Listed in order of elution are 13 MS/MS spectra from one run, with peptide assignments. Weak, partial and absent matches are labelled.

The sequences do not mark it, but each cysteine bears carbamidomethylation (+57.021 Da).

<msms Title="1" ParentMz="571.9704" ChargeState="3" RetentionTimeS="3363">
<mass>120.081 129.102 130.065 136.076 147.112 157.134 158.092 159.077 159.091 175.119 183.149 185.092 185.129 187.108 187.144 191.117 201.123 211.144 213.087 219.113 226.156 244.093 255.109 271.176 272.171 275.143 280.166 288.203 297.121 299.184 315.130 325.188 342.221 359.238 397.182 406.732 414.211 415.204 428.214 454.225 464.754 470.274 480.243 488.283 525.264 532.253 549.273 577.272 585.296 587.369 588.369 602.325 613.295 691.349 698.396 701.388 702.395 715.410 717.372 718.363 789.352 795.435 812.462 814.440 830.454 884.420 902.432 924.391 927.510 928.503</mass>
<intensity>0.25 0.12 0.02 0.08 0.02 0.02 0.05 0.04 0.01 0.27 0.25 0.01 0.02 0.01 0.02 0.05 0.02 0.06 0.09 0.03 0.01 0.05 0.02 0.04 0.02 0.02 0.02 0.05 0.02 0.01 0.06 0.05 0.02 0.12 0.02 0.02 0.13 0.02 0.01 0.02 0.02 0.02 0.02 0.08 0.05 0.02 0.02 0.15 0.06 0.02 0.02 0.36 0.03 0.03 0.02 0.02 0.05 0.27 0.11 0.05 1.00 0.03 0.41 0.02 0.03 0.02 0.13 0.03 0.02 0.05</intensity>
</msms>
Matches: unassigned

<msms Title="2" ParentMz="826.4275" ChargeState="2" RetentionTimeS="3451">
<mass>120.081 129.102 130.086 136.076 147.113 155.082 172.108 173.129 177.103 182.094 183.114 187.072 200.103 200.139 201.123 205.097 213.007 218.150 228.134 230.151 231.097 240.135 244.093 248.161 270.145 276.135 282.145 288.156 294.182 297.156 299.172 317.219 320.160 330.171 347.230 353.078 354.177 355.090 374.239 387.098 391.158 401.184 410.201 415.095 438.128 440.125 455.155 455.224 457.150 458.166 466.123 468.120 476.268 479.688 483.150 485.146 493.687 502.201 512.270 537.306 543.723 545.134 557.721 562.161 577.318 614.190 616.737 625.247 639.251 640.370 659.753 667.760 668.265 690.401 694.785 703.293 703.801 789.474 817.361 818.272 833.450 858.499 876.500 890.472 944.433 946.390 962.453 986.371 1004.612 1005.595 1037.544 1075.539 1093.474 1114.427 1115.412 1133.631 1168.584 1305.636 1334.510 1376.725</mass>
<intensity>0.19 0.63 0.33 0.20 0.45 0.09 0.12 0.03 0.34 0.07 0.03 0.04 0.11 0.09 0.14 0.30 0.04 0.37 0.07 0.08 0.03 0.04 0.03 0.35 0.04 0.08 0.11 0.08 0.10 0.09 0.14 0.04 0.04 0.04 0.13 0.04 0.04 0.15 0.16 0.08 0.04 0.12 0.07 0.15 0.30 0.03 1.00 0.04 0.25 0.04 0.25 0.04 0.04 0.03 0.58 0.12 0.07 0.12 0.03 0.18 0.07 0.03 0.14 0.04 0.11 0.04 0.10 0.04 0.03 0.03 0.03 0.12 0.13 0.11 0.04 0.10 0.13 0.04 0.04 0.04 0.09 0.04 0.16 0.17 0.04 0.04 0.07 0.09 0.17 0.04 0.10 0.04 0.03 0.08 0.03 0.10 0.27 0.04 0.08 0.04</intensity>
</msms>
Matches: no peptide assigned

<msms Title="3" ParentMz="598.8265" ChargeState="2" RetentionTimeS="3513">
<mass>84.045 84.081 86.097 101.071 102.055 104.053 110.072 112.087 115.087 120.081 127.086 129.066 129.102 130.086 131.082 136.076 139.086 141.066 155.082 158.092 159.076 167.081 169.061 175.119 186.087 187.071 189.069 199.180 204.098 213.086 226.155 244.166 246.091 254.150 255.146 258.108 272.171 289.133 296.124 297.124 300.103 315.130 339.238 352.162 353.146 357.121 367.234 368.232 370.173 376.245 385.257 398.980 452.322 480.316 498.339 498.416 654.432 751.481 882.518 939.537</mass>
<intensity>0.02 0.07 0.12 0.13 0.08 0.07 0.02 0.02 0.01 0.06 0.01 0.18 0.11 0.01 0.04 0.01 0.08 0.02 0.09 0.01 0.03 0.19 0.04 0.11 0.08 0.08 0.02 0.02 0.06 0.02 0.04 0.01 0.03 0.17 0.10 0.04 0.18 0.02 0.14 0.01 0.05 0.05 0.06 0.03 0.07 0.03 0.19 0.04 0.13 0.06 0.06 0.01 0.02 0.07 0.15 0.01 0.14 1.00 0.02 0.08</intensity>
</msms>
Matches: not identified

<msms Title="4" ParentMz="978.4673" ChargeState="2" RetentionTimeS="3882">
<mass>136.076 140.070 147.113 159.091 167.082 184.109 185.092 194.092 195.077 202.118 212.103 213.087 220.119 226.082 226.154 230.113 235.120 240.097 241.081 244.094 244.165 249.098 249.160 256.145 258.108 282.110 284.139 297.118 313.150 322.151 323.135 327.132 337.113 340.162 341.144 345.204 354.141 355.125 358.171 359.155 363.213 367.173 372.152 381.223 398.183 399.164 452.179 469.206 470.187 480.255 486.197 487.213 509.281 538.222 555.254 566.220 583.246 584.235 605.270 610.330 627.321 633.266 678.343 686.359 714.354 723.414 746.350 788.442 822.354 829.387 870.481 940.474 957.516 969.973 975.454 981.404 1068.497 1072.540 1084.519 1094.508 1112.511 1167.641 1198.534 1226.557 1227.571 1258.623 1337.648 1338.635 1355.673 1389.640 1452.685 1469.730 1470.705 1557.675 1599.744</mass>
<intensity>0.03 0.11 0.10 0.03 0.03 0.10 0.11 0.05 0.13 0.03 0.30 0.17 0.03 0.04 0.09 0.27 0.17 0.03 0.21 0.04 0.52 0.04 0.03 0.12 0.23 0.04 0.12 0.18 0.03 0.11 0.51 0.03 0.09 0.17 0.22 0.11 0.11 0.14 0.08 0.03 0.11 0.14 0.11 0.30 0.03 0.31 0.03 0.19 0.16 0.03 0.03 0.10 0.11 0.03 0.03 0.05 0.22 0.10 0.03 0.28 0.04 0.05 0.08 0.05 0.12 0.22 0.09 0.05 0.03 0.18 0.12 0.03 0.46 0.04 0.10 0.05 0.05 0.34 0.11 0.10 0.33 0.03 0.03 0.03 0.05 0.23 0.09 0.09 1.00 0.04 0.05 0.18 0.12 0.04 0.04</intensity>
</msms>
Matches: no reliable match

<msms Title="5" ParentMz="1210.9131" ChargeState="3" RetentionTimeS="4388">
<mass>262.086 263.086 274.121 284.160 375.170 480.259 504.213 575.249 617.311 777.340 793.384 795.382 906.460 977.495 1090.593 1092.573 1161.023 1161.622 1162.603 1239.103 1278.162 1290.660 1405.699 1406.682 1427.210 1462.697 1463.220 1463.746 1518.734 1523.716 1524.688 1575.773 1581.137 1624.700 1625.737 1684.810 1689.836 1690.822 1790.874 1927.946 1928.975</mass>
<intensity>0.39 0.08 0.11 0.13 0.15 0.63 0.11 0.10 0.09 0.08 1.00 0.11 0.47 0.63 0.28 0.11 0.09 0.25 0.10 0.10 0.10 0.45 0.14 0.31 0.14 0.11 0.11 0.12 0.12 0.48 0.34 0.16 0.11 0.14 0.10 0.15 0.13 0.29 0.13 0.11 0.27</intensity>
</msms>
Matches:
  TCLEAMAATQGHTQSLHTNGLDEAIALPTDFSAR selected as M+3 - 0.90
Formula: C152H243N45O54S2; Theoretical neutral mass: 3626.7093 Da; Order taken from the database: T1-C2, M6-A7, A8-L16, G20-L21, P28-D30, F31-R34
Explained peaks:
ion	m/z
y4	480.259
y7	793.384
y8	906.460
y9	977.495
y10	1090.593
y11	1161.622
y12	1290.660
y13	1405.699
y15	1575.773
y16	1689.836
y17	1790.874
y18	1927.946
b2	262.086
b3	375.170
b4	504.213
b5	575.249
b7	777.340
y23-NH3++	1239.103
y29-NH3++	1518.734
b22-NH3++	1161.023
int(CL)	274.121

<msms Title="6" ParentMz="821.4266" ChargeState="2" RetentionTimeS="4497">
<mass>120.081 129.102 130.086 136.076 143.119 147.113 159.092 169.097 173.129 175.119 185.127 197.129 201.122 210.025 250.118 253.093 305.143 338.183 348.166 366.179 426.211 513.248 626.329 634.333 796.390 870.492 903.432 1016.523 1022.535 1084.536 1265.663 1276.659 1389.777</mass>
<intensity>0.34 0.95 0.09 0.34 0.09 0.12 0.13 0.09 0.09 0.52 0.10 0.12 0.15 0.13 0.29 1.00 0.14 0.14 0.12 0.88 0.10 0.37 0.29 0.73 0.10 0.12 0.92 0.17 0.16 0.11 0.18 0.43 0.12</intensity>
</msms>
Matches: no confident match

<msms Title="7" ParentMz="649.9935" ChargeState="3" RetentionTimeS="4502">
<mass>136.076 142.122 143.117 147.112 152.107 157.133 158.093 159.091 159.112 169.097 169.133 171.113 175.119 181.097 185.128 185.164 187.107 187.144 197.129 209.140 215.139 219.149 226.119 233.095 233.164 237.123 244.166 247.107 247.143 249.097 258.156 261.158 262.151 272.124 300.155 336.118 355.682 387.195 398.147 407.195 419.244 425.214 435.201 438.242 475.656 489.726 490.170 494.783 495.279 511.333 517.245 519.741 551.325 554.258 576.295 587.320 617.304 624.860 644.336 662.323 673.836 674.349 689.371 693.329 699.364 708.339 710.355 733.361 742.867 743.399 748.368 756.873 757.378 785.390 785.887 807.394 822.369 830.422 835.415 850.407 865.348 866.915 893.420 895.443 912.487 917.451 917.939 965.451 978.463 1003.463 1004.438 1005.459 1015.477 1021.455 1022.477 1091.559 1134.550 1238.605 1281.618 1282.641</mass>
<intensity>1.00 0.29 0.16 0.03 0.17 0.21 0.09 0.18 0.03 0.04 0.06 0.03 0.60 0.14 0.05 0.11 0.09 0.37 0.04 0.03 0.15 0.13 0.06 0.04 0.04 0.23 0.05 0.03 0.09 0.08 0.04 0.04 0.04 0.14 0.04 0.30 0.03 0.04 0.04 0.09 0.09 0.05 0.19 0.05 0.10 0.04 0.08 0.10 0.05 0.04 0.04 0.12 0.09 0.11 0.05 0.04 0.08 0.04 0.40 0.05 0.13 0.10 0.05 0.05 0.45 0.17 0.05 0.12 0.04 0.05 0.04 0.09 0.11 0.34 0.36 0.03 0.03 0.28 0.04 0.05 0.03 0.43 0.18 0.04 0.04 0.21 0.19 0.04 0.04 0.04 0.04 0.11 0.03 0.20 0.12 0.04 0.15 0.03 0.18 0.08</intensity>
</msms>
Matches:
  LTYGDVFLQAEREYSR selected as M+1 - 0.99
Formula: C87H131N23O28; Theoretical neutral mass: 1945.9534 Da; Order taken from the database: V6-F7, L8-E11
Explained peaks:
ion	m/z
y1	175.119
y2	262.151
y3	425.214
y4	554.258
y5	710.355
y5++	355.682
y9++	576.295
y11++	699.364
y12++	756.873
y13++	785.390
y14++	866.915
y15++	917.451
b2	215.139
y1-NH3	158.093
y5-NH3	693.329
y6-NH3	822.369
y7-NH3	893.420
y9-NH3	1134.550
y10-NH3	1281.618
y12-NH3++	748.368
b2-H2O	197.129
a2	187.144
int(VF-CO)	219.149
int(FL-CO)	233.164
int(VF)	247.143
int(FL)	261.158
int(GDV)	272.124
int(YGD)	336.118
Y immonium	136.076
y12++ M+1	757.378
y13++ M+1	785.887

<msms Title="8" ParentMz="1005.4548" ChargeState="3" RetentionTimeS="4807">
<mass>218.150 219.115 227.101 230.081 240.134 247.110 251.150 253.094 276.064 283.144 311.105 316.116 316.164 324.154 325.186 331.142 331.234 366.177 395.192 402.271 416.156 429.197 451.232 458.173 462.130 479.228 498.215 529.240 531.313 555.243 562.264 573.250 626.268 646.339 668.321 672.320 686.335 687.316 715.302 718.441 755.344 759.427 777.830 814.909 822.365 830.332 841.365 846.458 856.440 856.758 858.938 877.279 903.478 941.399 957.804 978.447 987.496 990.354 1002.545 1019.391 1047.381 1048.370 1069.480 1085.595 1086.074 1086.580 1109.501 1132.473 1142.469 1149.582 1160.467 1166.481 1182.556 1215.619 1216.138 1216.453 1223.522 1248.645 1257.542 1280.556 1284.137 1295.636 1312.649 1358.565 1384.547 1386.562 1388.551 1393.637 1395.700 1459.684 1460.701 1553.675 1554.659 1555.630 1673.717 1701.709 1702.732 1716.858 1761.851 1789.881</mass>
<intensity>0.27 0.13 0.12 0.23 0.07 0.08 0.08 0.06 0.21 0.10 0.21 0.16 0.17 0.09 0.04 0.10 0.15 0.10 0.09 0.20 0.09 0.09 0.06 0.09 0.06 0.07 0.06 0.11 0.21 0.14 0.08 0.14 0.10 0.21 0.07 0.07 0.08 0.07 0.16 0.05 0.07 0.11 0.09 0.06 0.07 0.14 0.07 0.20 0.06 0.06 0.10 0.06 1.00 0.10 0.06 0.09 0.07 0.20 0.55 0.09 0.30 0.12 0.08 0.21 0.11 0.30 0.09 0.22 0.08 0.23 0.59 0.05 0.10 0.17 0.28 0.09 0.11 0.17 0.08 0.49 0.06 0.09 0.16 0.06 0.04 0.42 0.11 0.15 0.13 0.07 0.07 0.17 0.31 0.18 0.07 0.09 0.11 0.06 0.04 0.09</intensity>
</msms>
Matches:
  GLCN(deam)GEYDHLPEPAFYM(ox)VGSIDEAIAK selected as M+1 - 0.90
Formula: C133H197N31O45S2; Theoretical neutral mass: 3012.3521 Da; Protein: ATP synthase subunit beta (atpD, A0A1I7NTC5); Order taken from the database: G1-C3, N4-H9, P11-E12, P13-A14, A26-K27
Explained peaks:
ion	m/z
y2	218.150
y3	331.234
y4	402.271
y5	531.313
y6	646.339
y7	759.427
y8	846.458
y9	903.478
y10	1002.545
y11	1149.582
y12	1312.649
b3	331.142
b9	1047.381
b10	1160.467
b12	1386.562
b14	1554.659
b14++	777.830
b15	1701.709
y12-CH4SO	1248.645
y21-H2O++	1182.556
b10-H2O	1142.469
a9	1019.391
a10	1132.473
a12	1358.565
a15	1673.717
int(DEA)	316.116
int(PAF)	316.164
int(PEP)	324.154
int(DHL)	366.177
int(PEPA)	395.192
int(YDH)	416.156
int(IDEA)	429.197
int(FYM(ox))	458.173
int(CN(deam)GE)	462.130
int(PAFY)	479.228
int(YDHL)	529.240
int(PAFYM(ox))	626.268

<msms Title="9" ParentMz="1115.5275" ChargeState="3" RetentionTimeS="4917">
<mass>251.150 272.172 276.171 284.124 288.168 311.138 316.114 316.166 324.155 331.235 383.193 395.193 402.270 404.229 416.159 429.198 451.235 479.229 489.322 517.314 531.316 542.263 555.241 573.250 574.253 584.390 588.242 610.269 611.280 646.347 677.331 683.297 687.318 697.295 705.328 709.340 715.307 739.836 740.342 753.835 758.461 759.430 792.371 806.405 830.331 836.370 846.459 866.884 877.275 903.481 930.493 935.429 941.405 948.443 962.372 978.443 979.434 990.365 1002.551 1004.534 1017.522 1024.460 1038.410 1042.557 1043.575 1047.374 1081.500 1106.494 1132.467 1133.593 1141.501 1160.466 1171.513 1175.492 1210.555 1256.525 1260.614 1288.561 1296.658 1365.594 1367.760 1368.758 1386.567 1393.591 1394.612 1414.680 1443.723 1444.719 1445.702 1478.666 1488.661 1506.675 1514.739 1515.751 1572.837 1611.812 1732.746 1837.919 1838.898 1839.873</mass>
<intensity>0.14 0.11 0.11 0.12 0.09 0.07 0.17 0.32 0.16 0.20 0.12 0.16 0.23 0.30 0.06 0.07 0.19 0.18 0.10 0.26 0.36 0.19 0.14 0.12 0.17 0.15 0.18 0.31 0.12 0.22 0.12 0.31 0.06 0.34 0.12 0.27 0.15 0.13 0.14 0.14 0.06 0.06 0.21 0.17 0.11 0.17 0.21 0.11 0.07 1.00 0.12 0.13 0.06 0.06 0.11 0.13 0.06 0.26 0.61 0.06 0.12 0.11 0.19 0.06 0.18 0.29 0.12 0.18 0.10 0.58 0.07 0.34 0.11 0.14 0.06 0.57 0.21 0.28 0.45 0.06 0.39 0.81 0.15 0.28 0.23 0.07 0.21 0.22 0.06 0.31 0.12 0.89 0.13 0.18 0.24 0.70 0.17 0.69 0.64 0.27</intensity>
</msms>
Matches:
  AFKGLCN(deam)GEYDHLPEPAFYMVGSIDEAIAK selected as M+1 - 0.90
Formula: C151H223N35O47S2; Theoretical neutral mass: 3342.5577 Da; Protein: ATP synthase subunit beta (atpD, A0A1I7NTC5); Order taken from the database: A1-G4, C6-N7, G8-E9, P14-E15, I28-K30
Explained peaks:
ion	m/z
y3	331.235
y4	402.270
y5	531.316
y6	646.347
y7	759.430
y8	846.459
y9	903.481
y10	1002.551
y11	1133.593
y12	1296.658
y13	1443.723
y14	1514.739
y15	1611.812
y15++	806.405
y17	1837.919
b4	404.229
b5	517.314
b7	792.371
b9	978.443
b10	1141.501
b11	1256.525
b12	1393.591
b12++	697.295
b13	1506.675
b13++	753.835
b15	1732.746
b15++	866.884
b18++	1024.460
b20++	1171.513
b13-H2O	1488.661
a5	489.322
a12	1365.594
int(HL)	251.150
int(FK)	276.171
int(FY)	311.138
int(DEA)	316.114
int(PAF)	316.166
int(PEP)	324.155
int(PEPA)	395.193
int(YDH)	416.159
int(IDEA)	429.198
int(PAFY)	479.229
int(PEPAF)	542.263
int(PAFYM)	610.269
int(PEPAFY)	705.328
int(PAFYMV)	709.340
y13 M+1	1444.719
y14 M+1	1515.751

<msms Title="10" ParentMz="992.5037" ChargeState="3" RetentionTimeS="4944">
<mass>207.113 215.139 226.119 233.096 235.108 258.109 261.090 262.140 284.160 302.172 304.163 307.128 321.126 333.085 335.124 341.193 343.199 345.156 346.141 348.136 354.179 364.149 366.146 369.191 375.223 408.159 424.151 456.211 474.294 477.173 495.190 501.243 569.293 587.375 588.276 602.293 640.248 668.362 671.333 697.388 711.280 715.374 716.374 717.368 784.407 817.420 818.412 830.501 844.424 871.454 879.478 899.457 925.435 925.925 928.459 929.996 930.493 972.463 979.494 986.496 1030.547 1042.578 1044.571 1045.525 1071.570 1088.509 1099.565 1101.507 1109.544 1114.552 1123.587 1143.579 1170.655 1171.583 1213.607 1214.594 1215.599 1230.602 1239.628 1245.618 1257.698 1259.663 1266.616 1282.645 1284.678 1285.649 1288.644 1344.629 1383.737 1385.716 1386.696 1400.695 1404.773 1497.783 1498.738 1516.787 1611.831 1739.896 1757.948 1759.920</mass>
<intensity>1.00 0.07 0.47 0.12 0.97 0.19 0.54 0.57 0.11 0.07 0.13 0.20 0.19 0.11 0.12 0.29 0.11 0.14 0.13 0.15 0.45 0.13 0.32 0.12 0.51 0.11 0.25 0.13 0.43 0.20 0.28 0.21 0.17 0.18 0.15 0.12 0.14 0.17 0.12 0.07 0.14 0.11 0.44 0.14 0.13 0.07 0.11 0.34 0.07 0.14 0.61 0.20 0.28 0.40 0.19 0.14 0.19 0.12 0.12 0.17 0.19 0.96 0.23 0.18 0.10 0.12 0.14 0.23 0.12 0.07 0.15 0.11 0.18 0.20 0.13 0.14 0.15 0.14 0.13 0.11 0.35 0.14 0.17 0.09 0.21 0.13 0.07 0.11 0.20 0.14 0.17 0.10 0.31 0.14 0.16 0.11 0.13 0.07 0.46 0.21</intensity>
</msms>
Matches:
  SFMEYAWSLTPQQFSKPDGSVIVIDK selected as M+2 - 0.99
Formula: C137H205N31O41S; Theoretical neutral mass: 2972.4630 Da; Protein: Uncharacterized protein (SAMN04488557_1175, A0A1I7N383); Order taken from the database: S1-F2, Y5-L9, P11-Q13, P17-D18, G19-V21, D25-K26
Explained peaks:
ion	m/z
y2	262.140
y3	375.223
y4	474.294
y5	587.375
y8	830.501
y10	1042.578
y11	1170.655
y12	1257.698
y13	1404.773
y16	1757.948
y16++	879.478
y17++	929.996
b2	235.108
b3	366.146
b4	495.190
b3-H2O	348.136
b4-H2O	477.173
b5-H2O	640.248
b6-H2O	711.280
a2	207.113
int(SLT-H2O)	284.160
int(SLT)	302.172
int(AWS)	345.156
int(EYA-H2O)	346.141
int(PQQ)	354.179
int(EYA)	364.149
int(FME)	408.159
int(MEY)	424.151
int(PDGSV)	456.211
int(PQQF)	501.243
int(PDGSVI)	569.293
int(PQQFS)	588.276
int(PQQFSK)	716.374
y17++ M+1	930.493

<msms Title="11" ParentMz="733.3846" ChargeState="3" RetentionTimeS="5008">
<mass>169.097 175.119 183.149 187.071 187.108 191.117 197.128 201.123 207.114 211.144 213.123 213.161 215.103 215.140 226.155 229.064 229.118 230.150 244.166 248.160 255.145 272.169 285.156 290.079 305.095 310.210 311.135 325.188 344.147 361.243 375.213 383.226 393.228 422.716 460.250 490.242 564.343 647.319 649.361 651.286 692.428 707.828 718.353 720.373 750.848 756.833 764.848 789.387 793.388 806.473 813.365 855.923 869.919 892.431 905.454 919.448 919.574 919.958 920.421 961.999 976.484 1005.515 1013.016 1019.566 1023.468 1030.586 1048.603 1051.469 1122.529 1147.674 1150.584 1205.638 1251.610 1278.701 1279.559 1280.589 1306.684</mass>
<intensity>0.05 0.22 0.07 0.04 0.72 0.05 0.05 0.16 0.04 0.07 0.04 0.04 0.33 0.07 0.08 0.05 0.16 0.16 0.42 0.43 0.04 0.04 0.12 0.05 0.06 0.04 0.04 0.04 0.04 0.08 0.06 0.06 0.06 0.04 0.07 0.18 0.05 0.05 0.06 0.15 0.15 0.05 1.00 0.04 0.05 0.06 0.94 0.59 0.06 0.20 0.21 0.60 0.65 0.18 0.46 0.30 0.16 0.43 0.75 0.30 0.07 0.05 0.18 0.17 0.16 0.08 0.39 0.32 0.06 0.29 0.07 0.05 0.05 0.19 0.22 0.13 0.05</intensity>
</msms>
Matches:
  AFRDLDAMMVEINPLVITK with a sodium ion in place of a proton (+21.982 Da) (unlocalised) - 0.90
Explained peaks:
ion	m/z
y2	248.160
y3	361.243
y9	1048.603
y10	1147.674
y11	1278.701
b3	375.213
b4	490.242
b6	718.353
b7	789.387
b8	920.421
b9	1051.469
b11++	651.286
b12++	707.828
b13++	764.848
b14++	813.365
b15++	869.919
b16++	919.448
y2-H2O	230.150
y9-H2O	1030.586
a2	191.117
a8	892.431
a9	1023.468
int(PL-CO)	183.149
int(DA)	187.071
int(IT-H2O)	197.128
int(DL-CO)	201.123
int(PL)	211.144
int(LV)	213.161
int(IT)	215.140
int(DL)	229.118
int(PLV)	310.210
int(INP)	325.188
int(DLD)	344.147
b16++ M+1	919.958

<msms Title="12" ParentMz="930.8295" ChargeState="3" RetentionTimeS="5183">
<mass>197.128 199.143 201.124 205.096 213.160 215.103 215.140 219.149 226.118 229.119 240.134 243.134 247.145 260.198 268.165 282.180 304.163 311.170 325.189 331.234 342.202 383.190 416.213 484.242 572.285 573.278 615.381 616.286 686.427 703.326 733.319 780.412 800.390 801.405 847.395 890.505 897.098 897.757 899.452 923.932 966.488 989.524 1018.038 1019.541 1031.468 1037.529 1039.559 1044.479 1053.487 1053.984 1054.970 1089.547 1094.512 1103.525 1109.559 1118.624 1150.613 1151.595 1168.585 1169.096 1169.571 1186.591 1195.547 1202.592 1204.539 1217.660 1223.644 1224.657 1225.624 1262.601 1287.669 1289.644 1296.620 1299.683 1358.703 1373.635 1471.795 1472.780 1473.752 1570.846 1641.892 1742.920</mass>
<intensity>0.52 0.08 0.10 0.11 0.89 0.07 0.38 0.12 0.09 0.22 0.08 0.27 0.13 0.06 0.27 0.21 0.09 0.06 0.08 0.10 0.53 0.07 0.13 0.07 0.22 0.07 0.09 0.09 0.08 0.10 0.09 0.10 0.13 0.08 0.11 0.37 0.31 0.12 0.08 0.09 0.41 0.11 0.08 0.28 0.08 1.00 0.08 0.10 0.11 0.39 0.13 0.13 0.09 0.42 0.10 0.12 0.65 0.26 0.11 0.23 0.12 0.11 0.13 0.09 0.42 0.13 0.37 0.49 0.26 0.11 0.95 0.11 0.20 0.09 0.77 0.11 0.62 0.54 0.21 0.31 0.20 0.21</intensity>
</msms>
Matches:
  GFVEGDQIGQGAVDVVVVEGFAGNIALK selected as M+2 - 0.90
Formula: C125H198N32O40; Theoretical neutral mass: 2787.4443 Da; Order taken from the database: G1-F2, E4-Q7, I8-Q10, G11-D14, G20-F21, G23-I25, L27-K28
Explained peaks:
ion	m/z
y2	260.198
y3	331.234
y6	615.381
y7	686.427
y9	890.505
y10	1019.541
y11	1118.624
b2	205.096
b3	304.163
b7	733.319
b10	1031.468
b14	1373.635

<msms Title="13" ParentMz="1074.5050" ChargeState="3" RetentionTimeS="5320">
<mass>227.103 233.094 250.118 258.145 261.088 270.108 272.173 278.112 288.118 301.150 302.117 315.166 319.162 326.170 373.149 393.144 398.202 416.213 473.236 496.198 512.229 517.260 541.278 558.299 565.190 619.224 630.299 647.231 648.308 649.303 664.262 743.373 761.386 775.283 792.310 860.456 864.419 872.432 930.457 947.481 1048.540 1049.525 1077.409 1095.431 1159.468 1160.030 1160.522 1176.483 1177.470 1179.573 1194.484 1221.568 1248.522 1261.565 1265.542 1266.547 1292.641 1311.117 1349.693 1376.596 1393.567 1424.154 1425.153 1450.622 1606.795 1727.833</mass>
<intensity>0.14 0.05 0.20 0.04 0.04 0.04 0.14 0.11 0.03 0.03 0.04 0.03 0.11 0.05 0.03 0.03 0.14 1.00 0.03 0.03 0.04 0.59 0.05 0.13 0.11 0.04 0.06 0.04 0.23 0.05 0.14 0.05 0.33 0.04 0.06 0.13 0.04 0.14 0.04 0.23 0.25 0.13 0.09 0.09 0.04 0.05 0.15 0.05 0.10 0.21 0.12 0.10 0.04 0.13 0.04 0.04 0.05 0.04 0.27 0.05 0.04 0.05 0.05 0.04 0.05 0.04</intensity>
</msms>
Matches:
  NYDGDVQSDTVAQGFGSLGLM(ox)TSVLMTPDGK selected as M+2 - 0.99
Formula: C136H215N35O51S2; Theoretical neutral mass: 3218.4748 Da; Protein: Isocitrate dehydrogenase [NADP] (SAMN04488557_1173, A0A1I7N371); Order taken from the database: N1-Y2, G4-D5, S8-T10, F15-M21, D29-K31
Explained peaks:
ion	m/z
y3	319.162
y4	416.213
y5	517.260
y6	648.308
y7	761.386
y8	860.456
y9	947.481
y10	1048.540
b2	278.112
b3	393.144
b5	565.190
b6	664.262
b7	792.310
b10	1095.431
b11	1194.484
b12	1265.542
b13	1393.567
b14	1450.622
y3-H2O	301.150
y4-H2O	398.202
y6-H2O	630.299
y7-H2O	743.373
y9-NH3	930.457
b2-NH3	261.088
b6-NH3	647.231
b7-NH3	775.283
b10-H2O	1077.409
b11-H2O	1176.483
b11-NH3	1177.470
b12-NH3	1248.522
a2	250.118
int(MT)	233.094
int(GSL)	258.145
int(PDG)	270.108
int(VQS)	315.166
b12 M+1	1266.547

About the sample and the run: Sample from Hyphomicrobium sp. MC8b. The sample: strain: MC8b; material: cells; medium: mineral minimal medium; time: exponential phase; genome: PRJEB40967. The digestion used trypsin. Instrument of acquisition: Q Exactive HF.